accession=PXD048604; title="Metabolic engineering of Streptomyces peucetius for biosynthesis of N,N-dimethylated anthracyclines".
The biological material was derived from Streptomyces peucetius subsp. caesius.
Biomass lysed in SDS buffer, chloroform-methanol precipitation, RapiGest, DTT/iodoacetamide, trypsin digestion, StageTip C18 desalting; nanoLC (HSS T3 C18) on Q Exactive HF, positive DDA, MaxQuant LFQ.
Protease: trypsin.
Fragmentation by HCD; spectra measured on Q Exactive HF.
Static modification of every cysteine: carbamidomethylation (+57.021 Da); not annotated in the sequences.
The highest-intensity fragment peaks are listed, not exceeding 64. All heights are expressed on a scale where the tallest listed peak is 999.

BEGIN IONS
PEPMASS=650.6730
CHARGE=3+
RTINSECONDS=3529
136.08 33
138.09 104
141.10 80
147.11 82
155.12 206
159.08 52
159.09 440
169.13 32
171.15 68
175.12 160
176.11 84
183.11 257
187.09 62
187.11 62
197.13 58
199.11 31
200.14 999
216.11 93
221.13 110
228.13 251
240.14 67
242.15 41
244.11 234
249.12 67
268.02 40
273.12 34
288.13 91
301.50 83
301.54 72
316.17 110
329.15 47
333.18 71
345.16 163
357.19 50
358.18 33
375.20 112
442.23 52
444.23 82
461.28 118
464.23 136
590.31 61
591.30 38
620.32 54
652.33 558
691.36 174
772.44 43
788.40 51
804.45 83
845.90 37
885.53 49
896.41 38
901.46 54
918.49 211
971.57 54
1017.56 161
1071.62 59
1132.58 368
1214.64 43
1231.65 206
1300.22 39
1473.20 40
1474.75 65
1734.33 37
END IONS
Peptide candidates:
1. NLFTGWVDVNLTEKGEK (prob. 99%)
Mods: none
Calculated mass: 1948.9894 Da
Matched intensity: 61%
Backbone bonds with an ion: 13 of 16
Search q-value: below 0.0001
Precursor neutral mass: 1948.997 Da
Residues the ladder does not order: N1-L2, G5-W6, G15-E16
Peak assignments:
y1	147.11
y3	333.18
y4	461.28
y5	590.31
y6	691.36
y7	804.45
y8	918.49
y9	1017.56
y10	1132.58
y11	1231.65
y13	1474.75
y14²⁺	788.40
b2	228.13
b3	375.20
y8-NH3	901.46
y11-NH3	1214.64
b3-H2O	357.19
b3-NH3	358.18
a2	200.14
int. TG	159.08
int. GW-CO	216.11
int. FT-CO	221.13
int. GW	244.11
int. FT	249.12
int. DVN	329.15
int. TGW	345.16
int. DVNL	442.23
int. TGWV	444.23
imm. W	159.09